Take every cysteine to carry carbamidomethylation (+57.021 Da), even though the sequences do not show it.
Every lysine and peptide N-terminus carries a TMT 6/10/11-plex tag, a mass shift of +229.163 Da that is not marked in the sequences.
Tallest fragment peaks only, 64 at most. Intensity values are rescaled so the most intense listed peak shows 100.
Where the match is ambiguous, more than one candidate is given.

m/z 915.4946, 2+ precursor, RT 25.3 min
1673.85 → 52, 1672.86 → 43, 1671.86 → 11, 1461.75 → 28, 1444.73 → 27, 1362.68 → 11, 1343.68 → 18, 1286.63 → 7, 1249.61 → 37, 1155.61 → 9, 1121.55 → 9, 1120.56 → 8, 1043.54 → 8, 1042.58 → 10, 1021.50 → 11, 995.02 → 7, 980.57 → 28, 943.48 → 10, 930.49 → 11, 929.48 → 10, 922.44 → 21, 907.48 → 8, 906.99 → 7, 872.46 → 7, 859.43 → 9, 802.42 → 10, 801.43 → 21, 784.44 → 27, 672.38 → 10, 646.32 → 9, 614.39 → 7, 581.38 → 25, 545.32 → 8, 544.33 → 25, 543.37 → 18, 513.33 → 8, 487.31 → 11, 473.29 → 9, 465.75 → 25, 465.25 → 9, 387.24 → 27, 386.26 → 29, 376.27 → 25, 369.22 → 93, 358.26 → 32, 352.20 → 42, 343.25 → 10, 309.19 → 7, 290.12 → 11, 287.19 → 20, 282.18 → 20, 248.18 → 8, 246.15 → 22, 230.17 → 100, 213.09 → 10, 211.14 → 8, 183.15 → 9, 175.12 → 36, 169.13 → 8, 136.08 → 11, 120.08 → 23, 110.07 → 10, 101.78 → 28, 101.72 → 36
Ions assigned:
y1+ +R: 175.12
y3+ +PP: 369.22
y5+ +LV: 581.38
y10+: 1155.61
y12+ +GM: 1343.68
y13+ +T: 1444.73
b1+ +G: 287.19
b2+ +V: 386.26
b3+ +T: 487.31
b4+ +G: 544.33
b7+ +MSC: 922.44
b8+ +V: 1021.50
b9+ +V: 1120.56
b10+ +E: 1249.61
b11+ +L: 1362.68
b12+ +V: 1461.75
y3-NH3+: 352.20
a2+: 358.26
prec-NH3++: 906.99
internal TGM: 290.12
intact tag: 230.17
Interpretation: GVTGMSCVVELVPPR
How sure: almost certain, 99%
PTMs: only the fixed ones | Matched intensity: 48% | Backbone bonds with an ion: 12 of 14 | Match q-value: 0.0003 | Measured neutral mass: 1828.975 Da | Residues whose order the peaks leave open: S6-C7

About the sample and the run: The sample material stems from Qipengyuania flava. Cells lysed in 8 M urea with sonication, reduced, alkylated and digested with trypsin; TMT labelled; high-pH reversed-phase fractionation into 18 fractions; nanoLC-MS/MS on a Q Exactive Plus with an EASY-nLC 1000. Experimental condition: strain: 21-3; genome: CP032228; material: cells; genotype: wild type; medium: 2216E marine broth in artificial seawater. Enzyme: trypsin. Measured on Q Exactive Plus (HCD).